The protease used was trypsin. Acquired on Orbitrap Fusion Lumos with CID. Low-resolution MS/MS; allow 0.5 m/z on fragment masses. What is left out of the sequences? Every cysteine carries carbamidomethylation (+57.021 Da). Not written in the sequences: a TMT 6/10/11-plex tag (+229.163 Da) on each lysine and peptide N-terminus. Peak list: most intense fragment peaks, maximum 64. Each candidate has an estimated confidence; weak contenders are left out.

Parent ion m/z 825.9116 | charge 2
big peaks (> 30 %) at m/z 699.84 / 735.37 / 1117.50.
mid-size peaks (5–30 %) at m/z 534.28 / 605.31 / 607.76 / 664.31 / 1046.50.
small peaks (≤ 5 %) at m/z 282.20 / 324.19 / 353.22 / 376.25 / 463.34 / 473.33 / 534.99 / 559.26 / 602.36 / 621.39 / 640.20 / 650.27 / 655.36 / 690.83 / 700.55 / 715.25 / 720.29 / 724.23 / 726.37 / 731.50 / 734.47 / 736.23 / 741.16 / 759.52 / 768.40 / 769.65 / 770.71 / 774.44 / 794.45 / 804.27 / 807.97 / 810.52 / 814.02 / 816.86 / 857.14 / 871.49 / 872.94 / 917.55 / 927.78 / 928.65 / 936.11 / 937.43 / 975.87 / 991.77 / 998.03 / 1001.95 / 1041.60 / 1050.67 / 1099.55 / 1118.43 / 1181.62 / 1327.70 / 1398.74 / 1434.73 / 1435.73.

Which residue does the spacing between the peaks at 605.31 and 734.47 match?
Between the peaks lies a gap of 129.16, matching glutamate (E), for which the residue mass is 129.04.

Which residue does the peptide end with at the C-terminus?
Y (tyrosine).

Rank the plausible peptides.
ADWLDSEAPLAAY
Estimated probability: 99%
Other possibilities: n/a

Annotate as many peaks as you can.
324.19: y3 | 534.28: y5 | 605.31: y6 | 734.47: y7 | 715.25: b4 | 917.55: b6 | 1046.50: b7 | 1117.50: b8 | 1327.70: b10 | 1398.74: b11 | 1099.55: b8-H2O | 816.86: prec-H2O++ | 1118.43: b8 isotope

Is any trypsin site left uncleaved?
The peptide contains none.

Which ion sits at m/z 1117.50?
What appears at m/z 1117.50 is b8, namely the first 8 residues (ADWLDSEA), charge 1+.